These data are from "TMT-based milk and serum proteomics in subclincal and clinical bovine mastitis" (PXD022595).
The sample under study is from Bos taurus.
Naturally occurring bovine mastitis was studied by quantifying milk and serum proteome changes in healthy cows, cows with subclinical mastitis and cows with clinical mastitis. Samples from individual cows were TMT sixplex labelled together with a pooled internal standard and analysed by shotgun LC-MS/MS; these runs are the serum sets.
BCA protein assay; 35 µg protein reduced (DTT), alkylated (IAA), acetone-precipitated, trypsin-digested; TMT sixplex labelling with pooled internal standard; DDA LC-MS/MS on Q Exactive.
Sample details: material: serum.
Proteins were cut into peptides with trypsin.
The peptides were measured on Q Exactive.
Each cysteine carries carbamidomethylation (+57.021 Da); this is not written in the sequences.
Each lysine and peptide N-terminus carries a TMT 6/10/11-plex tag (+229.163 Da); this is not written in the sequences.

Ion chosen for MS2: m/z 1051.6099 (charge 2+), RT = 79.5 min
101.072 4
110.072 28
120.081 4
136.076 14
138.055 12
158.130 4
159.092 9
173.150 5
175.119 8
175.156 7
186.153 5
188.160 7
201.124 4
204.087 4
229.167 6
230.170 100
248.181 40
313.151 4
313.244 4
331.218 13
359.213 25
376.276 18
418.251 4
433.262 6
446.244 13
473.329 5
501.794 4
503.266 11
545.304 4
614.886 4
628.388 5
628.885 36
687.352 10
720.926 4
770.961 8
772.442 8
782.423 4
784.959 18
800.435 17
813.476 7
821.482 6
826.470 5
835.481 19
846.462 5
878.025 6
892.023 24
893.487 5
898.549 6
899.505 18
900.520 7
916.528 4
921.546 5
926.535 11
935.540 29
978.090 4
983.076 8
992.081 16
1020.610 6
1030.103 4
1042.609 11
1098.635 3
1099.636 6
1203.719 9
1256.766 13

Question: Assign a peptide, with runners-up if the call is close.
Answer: ESGPSLVKPSQTLSLT
Estimated confidence: 0.99

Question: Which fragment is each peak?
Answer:
ion	m/z
imm. Q	101.07
int(SL)	201.12
intact tag	230.17
int(PSQ)	313.15
a1	331.22
b1	359.21
a2	418.25
y4	433.26
b2	446.24
b3	503.27
b8²⁺	628.89
b5	687.35
b10²⁺	720.93
a6	772.44
b6-H2O	782.42
b11²⁺	784.96
b6	800.44
b12-H2O²⁺	826.47
b12²⁺	835.48
y8	846.46
b13²⁺	892.02
b7	899.51
b14-H2O²⁺	926.54
b14²⁺	935.54
b15-H2O²⁺	983.08
b15²⁺	992.08
prec-H2O²⁺	1042.61
y9	1203.72
b8	1256.77

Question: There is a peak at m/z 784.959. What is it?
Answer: The peak at m/z 784.959 is b11²⁺: the first 11 residues (ESGPSLVKPSQ), charge 2+.